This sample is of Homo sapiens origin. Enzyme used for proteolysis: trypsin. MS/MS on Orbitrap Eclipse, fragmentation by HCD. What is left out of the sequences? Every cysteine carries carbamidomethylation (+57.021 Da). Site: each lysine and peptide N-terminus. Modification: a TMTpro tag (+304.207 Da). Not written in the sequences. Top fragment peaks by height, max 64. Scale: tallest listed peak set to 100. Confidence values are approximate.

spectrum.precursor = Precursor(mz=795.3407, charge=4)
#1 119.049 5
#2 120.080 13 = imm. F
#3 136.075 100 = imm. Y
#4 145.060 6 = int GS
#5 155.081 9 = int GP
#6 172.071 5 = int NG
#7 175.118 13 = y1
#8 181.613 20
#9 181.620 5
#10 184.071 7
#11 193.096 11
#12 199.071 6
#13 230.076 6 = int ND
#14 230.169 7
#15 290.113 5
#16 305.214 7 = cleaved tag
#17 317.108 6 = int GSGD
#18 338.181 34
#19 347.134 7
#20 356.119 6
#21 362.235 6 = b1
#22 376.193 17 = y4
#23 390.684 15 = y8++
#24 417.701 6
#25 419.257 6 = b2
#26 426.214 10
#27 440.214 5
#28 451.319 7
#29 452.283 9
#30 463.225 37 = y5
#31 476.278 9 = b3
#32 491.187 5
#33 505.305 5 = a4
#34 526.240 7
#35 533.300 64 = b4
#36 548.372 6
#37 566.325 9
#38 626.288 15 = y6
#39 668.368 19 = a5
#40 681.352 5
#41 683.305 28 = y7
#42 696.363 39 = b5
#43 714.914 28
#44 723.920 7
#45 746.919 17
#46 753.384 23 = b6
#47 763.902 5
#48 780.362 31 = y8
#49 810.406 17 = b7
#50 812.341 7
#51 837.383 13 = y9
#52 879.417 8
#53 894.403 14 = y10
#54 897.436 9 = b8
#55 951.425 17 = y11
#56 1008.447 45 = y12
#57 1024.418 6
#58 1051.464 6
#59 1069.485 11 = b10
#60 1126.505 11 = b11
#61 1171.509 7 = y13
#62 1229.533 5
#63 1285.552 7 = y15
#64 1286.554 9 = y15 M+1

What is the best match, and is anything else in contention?
#1 GGGGYGGSGDGYNGFGNDGGYGGGGPGYSGGSR, 0.99

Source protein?
Heterogeneous nuclear ribonucleoprotein A1 (HNRNPA1, P09651), residues 233 to 265.

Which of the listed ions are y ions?
y1, y4, y5, y6, y7, y8, y9, y10, y11, y12, y13 and y15.